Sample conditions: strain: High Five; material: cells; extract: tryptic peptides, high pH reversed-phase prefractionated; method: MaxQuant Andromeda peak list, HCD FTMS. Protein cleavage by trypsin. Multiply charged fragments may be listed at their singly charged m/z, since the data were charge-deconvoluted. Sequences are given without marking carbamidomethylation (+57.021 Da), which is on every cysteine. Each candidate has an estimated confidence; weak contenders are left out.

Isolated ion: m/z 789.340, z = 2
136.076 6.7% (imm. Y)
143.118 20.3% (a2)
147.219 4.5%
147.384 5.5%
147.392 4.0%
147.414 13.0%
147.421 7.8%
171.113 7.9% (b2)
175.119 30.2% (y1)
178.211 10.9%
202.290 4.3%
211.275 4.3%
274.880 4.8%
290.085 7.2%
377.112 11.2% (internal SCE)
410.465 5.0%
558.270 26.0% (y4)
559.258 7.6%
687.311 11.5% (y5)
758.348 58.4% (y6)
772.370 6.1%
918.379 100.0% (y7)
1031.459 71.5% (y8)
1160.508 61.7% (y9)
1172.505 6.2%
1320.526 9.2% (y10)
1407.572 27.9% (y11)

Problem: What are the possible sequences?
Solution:
1. GLSCELCAEGYYR | near certain

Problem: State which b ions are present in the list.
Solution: b2.

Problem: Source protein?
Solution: LOW QUALITY PROTEIN: laminin subunit alpha (LOC113499980, A0A7E5W722, Trichoplusia ni), residues 1679 to 1691.

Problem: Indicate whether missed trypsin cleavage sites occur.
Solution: Missed sites: 0.